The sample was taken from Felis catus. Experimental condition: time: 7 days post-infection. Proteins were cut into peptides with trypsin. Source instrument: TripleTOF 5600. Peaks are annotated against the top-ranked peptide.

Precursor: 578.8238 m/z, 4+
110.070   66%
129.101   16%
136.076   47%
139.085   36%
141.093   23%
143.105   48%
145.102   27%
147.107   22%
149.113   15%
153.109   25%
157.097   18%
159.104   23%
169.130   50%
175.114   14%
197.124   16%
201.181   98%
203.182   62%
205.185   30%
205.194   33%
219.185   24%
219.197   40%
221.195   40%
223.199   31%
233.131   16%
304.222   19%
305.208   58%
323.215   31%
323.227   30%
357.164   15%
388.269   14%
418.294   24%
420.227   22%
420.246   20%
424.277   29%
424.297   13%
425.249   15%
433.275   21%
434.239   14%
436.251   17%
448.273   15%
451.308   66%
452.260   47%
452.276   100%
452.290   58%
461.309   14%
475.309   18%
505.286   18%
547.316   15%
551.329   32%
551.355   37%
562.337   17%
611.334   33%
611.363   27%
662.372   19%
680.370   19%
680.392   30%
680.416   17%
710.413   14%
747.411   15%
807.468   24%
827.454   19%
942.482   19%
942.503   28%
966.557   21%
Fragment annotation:
  451.308 y1 +K(+304.21)
  611.334 y2 +C(+57.02)
  710.413 y3 +V
  807.468 y4 +P
  452.276 b1 +(+304.21)-F
  551.355 b2 +V
  680.392 b3 +E
  827.454 b4 +F
  942.482 b5 +D
  662.372 b3-H2O
  424.277 a1
  305.208 intact tag
Best hit: (+304.21)-FVEFDMK(+304.21)PVC(+57.02)K(+304.21) - 0.90
Elemental formula: C85[13C]21H170N23[15N]3O26S2
Monoisotopic mass: 2311.2837 Da
Precursor mass error: -7.6 ppm
Matched intensity: 24%
Bond coverage: 9 of 10
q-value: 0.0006
Order taken from the database: M6-K7